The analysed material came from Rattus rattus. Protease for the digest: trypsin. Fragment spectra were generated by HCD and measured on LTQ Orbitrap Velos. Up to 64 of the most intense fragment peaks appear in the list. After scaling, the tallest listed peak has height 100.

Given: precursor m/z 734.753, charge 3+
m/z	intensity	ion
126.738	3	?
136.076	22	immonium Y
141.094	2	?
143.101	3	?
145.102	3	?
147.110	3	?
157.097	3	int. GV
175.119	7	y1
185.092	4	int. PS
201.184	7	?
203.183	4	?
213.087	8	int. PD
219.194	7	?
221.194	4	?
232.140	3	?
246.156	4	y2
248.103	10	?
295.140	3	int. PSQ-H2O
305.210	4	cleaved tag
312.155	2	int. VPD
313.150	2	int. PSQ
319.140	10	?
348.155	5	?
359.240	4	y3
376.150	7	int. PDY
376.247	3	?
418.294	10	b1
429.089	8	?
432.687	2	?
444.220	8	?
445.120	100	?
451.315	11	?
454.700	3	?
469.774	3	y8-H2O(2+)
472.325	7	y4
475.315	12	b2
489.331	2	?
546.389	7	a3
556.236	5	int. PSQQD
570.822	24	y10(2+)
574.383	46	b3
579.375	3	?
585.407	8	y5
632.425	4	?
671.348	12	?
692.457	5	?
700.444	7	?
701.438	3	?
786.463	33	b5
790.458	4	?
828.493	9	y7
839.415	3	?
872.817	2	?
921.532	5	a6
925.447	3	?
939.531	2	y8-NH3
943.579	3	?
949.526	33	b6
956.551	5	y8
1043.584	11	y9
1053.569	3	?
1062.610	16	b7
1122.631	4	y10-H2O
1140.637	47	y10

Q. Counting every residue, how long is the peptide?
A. Its length is 17 residues.

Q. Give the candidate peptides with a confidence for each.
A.
1. (+304.21)-LGVPDYIPSQQDILLAR (0.99)

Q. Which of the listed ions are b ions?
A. b1, b2, b3, b5, b6 and b7.

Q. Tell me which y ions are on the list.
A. y1, y2, y3, y4, y5, y7, y8, y9 and y10.

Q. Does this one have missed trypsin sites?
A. No, none.